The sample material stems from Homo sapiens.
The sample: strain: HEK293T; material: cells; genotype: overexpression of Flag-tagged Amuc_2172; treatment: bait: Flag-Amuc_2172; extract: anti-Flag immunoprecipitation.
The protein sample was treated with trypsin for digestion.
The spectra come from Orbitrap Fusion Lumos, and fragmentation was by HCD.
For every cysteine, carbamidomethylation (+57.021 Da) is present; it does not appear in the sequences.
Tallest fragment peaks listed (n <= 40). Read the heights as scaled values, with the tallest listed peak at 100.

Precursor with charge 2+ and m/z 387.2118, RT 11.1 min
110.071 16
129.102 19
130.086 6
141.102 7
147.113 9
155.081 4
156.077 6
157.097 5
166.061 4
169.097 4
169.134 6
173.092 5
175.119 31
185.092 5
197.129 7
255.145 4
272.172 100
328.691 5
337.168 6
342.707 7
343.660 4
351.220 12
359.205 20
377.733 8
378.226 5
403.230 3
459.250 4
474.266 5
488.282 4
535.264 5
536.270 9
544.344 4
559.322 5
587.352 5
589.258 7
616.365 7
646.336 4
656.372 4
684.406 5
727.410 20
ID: QSVQPSK
Estimated confidence: 0.55
Close rivals: ADVAELR 0.10; anything else 0.35
More than one peptide fits the precursor and some of the fragments.
Observed mass: 772.409 Da
Ions assigned, taking the likeliest candidate:
129.102  y1-H2O
147.113  y1
130.086  y1-NH3
459.250  y4